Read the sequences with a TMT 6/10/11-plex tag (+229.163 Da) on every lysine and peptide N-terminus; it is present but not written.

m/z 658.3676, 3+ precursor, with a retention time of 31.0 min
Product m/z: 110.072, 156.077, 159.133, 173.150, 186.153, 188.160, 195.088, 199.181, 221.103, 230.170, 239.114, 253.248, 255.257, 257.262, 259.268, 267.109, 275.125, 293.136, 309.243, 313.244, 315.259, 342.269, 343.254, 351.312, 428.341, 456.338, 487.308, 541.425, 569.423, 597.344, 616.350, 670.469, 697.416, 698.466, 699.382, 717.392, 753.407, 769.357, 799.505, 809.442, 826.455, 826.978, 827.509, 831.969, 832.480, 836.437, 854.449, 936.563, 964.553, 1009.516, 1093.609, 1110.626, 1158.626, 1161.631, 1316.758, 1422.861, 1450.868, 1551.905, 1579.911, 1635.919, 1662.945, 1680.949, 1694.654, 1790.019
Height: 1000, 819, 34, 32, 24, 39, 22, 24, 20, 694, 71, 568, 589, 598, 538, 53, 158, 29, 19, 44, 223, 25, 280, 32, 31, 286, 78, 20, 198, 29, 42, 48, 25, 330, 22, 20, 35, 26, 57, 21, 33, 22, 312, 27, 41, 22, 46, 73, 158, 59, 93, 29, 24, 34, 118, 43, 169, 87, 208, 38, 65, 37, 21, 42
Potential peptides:
  ILLEEHEKETHH (confidence 99%)
Modified residues: only the fixed ones | Elemental formula: C82[13C]8H143N21[15N]2O26 | Calculated mass: 1972.0784 Da | Bonds covered: 10 of 11 | Precursor neutral mass: 1972.081 Da | Residues the ladder does not order: H6-E7
Annotated peaks:
110.072 → imm H
156.077 → y1
221.103 → internal TH-H2O
230.170 → cleaved tag
239.114 → internal TH
267.109 → internal EH
275.125 → y2-H2O
293.136 → y2
315.259 → a1
343.254 → b1
428.341 → a2
456.338 → b2
487.308 → internal EK
541.425 → a3
569.423 → b3
616.350 → internal EKE
670.469 → a4
698.466 → b4
753.407 → internal EHEK
827.509 → b5
1093.609 → b7
1450.868 → b8
1551.905 → a9
1579.911 → b9
1662.945 → b10-H2O
1680.949 → b10

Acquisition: The sample comes from Lathyrus oleraceus subsp. oleraceus. Proteins were digested with trypsin. Instrument = Q Exactive.